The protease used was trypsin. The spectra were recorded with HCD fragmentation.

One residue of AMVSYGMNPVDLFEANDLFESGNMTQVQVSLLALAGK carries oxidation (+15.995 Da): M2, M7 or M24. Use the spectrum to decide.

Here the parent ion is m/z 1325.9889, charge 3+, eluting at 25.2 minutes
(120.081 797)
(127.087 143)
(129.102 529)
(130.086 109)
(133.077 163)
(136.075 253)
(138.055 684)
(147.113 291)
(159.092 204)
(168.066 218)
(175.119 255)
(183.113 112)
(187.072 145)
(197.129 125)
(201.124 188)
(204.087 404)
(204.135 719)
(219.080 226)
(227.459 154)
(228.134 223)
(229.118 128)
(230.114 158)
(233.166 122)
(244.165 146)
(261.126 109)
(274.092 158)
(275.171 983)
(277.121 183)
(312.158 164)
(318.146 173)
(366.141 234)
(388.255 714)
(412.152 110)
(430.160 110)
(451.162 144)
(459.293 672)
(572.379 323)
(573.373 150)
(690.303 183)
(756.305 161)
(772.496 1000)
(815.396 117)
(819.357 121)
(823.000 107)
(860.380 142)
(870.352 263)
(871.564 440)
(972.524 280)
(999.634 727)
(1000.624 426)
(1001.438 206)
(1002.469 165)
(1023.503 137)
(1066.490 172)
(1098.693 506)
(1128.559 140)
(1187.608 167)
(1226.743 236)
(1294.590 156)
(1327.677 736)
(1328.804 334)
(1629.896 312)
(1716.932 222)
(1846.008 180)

When tested against b2+ at 219.080 and b3+ at 318.146, the placement at M2 holds and the placement at M7 does not. Agreement with b2+ at 219.080, b8+ at 870.352 and y16+ at 1629.896 is found for M2 but not for M24. The site is M2, and the peptide is written AM(ox)VSYGMNPVDLFEANDLFESGNMTQVQVSLLALAGK.

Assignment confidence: 90%
What each peak is:
y1+ +K 147.113
y2+ +G 204.135
y3+ +A 275.171
y4+ +L 388.255
y5+ +A 459.293
y6+ +L 572.379
y8+ +SL 772.496
y9+ +V 871.564
y10+ +Q 999.634
y11+ +V 1098.693
y12+ +Q 1226.743
y16+ 1629.896
y17+ +S 1716.932
b2+ +AM(ox) 219.080
b3+ +V 318.146
b7+ 756.305
b8+ +N 870.352
b12+ 1294.590
y1-H2O+ 129.102
y1-NH3+ 130.086
b10-CH4SO+ 1002.469
int(SL-H2O) 183.113
int(PV) 197.129
int(SL) 201.124
int(QV) 228.134
int(DL) 229.118
int(TQ) 230.114
int(FE) 277.121
int(PVD) 312.158
int(EAND) 430.160
imm. F 120.081
imm. Y 136.075